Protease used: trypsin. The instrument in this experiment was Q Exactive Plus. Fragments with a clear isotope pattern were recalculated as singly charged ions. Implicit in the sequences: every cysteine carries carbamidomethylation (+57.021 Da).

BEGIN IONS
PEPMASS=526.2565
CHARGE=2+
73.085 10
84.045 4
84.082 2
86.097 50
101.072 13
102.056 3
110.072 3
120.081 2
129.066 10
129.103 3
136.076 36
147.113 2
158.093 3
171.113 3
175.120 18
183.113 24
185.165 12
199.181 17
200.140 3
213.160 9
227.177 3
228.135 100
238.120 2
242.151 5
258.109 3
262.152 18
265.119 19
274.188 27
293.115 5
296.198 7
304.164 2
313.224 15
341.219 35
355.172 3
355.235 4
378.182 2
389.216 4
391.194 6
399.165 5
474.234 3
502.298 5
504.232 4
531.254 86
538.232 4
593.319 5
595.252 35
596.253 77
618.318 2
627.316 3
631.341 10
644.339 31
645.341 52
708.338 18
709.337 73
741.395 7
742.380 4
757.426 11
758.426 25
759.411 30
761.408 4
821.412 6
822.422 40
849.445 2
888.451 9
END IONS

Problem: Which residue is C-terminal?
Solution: Arginine (R)

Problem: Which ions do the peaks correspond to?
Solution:
| m/z | ion |
|---|---|
| 175.120 | y1 +R |
| 274.188 | y2 +V |
| 389.216 | y3 +D |
| 502.298 | y4 +I |
| 631.341 | y5 +E |
| 759.411 | y6 +Q |
| 888.451 | y7 +E |
| 293.115 | b2 +YE |
| 158.093 | y1-NH3 |
| 741.395 | y6-H2O |
| 742.380 | y6-NH3 |
| 265.119 | a2 |
| 84.045 | E-H2O immonium |
| 86.097 | L/I immonium |
| 101.072 | Q immonium |
| 102.056 | E immonium |
| 136.076 | Y immonium |

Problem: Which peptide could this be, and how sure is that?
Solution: YEQEIDVR (secure)

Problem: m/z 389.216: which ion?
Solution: Peak m/z 389.216 -> y3: the last 3 residues (DVR), charge 1+.

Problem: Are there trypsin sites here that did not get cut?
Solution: Missed sites: 0.